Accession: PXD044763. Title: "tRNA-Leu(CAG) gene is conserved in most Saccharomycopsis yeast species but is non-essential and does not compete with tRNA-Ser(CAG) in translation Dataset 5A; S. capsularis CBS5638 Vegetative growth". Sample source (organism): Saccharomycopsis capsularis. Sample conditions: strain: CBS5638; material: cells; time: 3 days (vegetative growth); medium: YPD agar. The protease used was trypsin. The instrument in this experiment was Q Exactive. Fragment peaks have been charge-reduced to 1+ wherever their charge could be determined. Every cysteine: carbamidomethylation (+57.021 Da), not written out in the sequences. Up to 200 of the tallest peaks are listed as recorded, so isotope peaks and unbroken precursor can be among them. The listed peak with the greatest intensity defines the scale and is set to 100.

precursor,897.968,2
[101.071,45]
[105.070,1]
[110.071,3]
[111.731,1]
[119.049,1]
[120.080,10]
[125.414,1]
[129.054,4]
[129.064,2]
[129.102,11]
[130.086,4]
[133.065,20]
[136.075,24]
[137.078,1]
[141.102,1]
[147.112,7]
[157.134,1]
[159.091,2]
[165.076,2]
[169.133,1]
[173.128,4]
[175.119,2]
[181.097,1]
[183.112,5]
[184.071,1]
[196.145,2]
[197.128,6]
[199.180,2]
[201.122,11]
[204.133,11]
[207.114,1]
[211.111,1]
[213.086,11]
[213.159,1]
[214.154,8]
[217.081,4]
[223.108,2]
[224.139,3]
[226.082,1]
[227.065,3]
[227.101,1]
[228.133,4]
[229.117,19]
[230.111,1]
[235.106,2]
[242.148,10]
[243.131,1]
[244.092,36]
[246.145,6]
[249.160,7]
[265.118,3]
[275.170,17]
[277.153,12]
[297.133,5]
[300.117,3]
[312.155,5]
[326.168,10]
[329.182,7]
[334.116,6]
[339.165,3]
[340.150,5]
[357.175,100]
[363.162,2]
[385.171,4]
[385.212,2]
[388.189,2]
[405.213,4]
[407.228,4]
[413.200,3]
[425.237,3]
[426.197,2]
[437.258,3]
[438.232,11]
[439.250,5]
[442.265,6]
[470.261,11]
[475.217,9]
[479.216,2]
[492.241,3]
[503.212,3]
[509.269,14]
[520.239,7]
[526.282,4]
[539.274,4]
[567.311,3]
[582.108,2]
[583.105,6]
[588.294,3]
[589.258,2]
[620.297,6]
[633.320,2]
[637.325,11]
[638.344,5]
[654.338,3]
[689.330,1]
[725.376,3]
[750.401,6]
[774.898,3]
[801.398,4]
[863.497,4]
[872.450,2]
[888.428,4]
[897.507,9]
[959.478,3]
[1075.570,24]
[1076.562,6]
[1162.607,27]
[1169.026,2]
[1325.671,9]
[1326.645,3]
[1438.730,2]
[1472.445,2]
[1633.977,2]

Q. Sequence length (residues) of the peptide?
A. 16 residues long.

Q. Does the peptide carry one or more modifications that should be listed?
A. Modifications to report: none.

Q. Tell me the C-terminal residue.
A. It is lysine (K).

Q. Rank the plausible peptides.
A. IDQLYSPDIIQAYAGK
Estimated confidence: firm, 99%

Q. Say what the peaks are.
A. imm Q at 101.071, AG internal at 129.064, y1-H2O at 129.102, y1-NH3 at 130.086, imm Y at 136.075, imm Y isotope at 137.078, y1 at 147.112, a2 at 201.122, y2 at 204.133, b2-H2O at 211.111, PD internal at 213.086, QL-CO internal at 214.154, b2 at 229.117, AY internal at 235.106, QL internal at 242.148, DQ internal at 244.092, LY-CO internal at 249.160, y3 at 275.170, LY internal at 277.153, SPD internal at 300.117, PDI internal at 326.168, a3 at 329.182, b3-H2O at 339.165, b3-NH3 at 340.150, b3 at 357.175, QAY internal at 363.162, QLY internal at 405.213, SPDI internal at 413.200, y4 at 438.232, PDII internal at 439.250, a4 at 442.265, b4 at 470.261, y5-NH3 at 492.241, y5 at 509.269, DQLY internal at 520.239, PDIIQ internal at 567.311, y6-NH3 at 620.297, b5 at 633.320, y6 at 637.325, PDIIQA internal at 638.344, y12-H2O++ at 654.338, y7 at 750.401, y14-H2O++ at 774.898, y8 at 863.497, y10 at 1075.570, y11 at 1162.607, y12 at 1325.671, y13 at 1438.730

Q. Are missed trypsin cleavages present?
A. Missed sites: 0.

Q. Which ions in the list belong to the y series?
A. y1, y2, y3, y4, y5, y6, y7, y8, y10, y11, y12 and y13.

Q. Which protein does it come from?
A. Myosin 2 (DASC09_027530, A0AAV5QMN5, Saccharomycopsis crataegensis), residues 120 to 135.